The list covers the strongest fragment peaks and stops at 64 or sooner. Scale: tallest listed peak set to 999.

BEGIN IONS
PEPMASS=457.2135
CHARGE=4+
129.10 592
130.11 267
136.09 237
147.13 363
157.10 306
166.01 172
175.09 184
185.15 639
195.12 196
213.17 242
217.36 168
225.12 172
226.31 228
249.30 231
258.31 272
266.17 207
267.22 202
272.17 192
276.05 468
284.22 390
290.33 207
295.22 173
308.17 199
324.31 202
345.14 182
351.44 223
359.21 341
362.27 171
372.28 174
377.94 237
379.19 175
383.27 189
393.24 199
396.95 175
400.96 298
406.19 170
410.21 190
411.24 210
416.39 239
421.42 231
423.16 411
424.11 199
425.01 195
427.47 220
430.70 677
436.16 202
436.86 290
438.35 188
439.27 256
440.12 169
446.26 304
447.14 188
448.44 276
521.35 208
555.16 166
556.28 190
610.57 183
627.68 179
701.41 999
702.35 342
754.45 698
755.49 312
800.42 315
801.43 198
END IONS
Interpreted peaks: y1 147.13 | y3 362.27 | y5 556.28 | y7 754.45 | y8++ 446.26 | y12++ 610.57 | b2 276.05 | b3 423.16 | y1-H2O 129.10 | y7 iso1 755.49
Leading candidate: M[Oxidation]QM[Oxidation]PSSAGLHPTGHQSK [99%]
Modifications: oxidation on M1 and oxidation on M3; Monoisotopic mass: 1824.8247 Da; Precursor mass error: +0.1 ppm; Bond coverage: 8 of 16; Stretches of unproven order: M1-Q2, P4-S5, S6-L9, P11-T12, G13-H14, Q15-S16

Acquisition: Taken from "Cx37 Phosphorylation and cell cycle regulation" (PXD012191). Sample from Mus musculus. Recorded for this sample: strain: iRin37-WT (rat insulinoma cell line); material: cells, immunoprecipitated Cx37 gel band; genotype: doxycycline-inducible wild type Cx37; time: 24 h doxycycline induction; extract: Cx37 immunoprecipitation, in-gel trypsin digest. Run on Orbitrap Fusion Lumos. MS2 resolution: low (0.5 m/z tolerance).